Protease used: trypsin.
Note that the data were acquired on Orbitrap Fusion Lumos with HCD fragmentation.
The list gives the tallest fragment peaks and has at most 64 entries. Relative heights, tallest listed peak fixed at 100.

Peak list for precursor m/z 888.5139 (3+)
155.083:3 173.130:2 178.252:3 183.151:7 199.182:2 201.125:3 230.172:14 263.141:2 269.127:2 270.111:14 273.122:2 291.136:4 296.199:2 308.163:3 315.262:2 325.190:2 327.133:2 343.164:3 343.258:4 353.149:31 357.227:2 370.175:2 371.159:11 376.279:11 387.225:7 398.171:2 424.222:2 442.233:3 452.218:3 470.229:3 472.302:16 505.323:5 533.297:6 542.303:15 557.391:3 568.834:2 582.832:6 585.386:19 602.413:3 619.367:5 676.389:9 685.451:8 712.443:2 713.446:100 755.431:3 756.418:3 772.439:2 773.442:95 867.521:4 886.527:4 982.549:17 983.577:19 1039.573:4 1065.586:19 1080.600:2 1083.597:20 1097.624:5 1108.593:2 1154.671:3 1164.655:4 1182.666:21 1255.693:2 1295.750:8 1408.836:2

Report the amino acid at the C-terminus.
K (lysine).

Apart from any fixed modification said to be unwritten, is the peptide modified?
Yes, modified as follows: a TMT 6/10/11-plex tag on the N-terminus and a TMT 6/10/11-plex tag on K21.

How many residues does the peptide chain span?
21 residues long.

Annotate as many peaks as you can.
mz,ion
376.279,y1+
505.323,y2+
619.367,y3+
676.389,y4+
773.442,y5+
387.225,y5++
886.527,y6+
983.577,y7+
1097.624,y8+
1255.693,y10+
343.258,b1+
472.302,b2+
585.386,b3+
713.446,b4+
867.521,b6+
982.549,b7+
1083.597,b8+
1182.666,b9+
1295.750,b10+
1408.836,b11+
755.431,y5-H2O+
756.418,y5-NH3+
1080.600,y8-NH3+
1065.586,b8-H2O+
1164.655,b9-H2O+
315.262,a1+
557.391,a3+
685.451,a4+
1154.671,a9+
155.083,PG internal
173.130,TV-CO internal
201.125,TV internal
269.127,PGN internal
270.111,PGD internal
273.122,SAN internal
325.190,NPI internal
370.175,SANP internal
371.159,PGDT internal
398.171,QPGD internal
470.229,PGDTV internal
230.172,tag ion

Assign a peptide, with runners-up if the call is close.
{"[TMT6plex]-IEIQPGDTVIISANPIPGNEK[TMT6plex]": "99%"}